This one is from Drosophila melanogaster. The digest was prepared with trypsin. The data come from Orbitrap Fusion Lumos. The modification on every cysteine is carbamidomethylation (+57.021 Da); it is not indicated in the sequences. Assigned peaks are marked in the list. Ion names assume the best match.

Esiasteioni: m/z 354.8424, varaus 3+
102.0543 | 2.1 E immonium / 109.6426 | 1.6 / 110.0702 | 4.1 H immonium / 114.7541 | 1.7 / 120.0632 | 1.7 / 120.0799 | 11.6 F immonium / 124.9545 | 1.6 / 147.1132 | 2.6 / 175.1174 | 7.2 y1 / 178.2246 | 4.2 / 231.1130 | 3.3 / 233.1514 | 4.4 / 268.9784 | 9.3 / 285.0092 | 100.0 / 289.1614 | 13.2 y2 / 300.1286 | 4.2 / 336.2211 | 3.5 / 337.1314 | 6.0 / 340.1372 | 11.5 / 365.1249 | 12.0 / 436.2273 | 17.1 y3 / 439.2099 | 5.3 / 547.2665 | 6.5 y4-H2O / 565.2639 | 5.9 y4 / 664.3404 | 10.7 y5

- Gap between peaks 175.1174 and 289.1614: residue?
  That is a gap of 114.0440, so it matches asparagine (N) (residue mass 114.0429).

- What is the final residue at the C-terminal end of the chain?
  Arginine, R.

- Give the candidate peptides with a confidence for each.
  NFHVEFNR
Estimated confidence: 99%

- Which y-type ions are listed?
  y1, y2, y3, y4 and y5.

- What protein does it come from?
  Probable cytochrome P450 12d1 distal, mitochondrial (Cyp12d1-d, Q7KR10), residues 487 to 494; number of other genes with the same peptide: 1.